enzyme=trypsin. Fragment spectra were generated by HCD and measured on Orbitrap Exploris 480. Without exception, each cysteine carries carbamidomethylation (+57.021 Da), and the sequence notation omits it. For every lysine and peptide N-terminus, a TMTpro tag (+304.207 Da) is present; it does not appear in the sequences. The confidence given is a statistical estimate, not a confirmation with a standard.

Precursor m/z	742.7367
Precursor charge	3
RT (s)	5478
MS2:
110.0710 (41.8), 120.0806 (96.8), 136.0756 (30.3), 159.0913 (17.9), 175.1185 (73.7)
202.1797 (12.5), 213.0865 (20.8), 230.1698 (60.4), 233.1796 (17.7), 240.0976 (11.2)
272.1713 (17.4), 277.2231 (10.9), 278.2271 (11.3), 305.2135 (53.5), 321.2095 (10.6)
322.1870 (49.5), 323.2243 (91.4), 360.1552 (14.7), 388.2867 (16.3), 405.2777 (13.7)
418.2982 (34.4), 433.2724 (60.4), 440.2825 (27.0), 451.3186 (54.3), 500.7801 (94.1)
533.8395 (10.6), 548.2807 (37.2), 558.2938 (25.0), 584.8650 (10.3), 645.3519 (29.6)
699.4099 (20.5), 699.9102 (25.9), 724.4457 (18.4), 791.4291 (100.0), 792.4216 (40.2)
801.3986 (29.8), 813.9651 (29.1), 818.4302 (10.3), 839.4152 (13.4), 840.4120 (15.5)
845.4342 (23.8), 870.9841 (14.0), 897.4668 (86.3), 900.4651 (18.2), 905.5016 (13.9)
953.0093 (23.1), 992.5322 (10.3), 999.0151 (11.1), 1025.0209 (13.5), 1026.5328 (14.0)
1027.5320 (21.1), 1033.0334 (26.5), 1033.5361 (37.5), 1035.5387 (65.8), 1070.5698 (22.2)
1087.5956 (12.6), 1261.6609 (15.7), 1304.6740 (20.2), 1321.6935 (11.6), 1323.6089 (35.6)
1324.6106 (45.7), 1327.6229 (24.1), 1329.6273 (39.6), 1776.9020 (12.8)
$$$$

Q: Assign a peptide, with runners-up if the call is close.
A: QPDFISFGLVGGRPEFR
Assignment confidence: confident

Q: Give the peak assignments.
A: F immonium at 120.0806 | y1 at 175.1185 | tag ion at 305.2135 | y2 at 322.1870 | int PDF at 360.1552 | a1 at 405.2777 | b1 at 433.2724 | y4 at 548.2807 | b3 at 645.3519 | y14++ at 791.4291 | b4 at 792.4216 | y7-NH3 at 801.3986 | y7 at 818.4302 | y16++ at 897.4668 | y8-NH3 at 900.4651 | b5 at 905.5016 | b15++ at 953.0093 | b6 at 992.5322 | b16++ at 1026.5328 | y10-NH3 at 1070.5698 | y10 at 1087.5956 | y12-NH3 at 1304.6740 | y12 at 1321.6935 | y16-NH3 at 1776.9020

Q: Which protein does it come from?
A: Basement membrane-specific heparan sulfate proteoglycan core protein (HSPG2, P98160), residues 3720 to 3736.

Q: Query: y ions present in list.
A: y1, y2, y4, y7, y10, y12, y14 and y16.

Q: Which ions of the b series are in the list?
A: b1, b3, b4, b5, b6, b15 and b16.

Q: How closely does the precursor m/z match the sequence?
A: The calculated m/z is 742.7379, so the error is -1.6 ppm.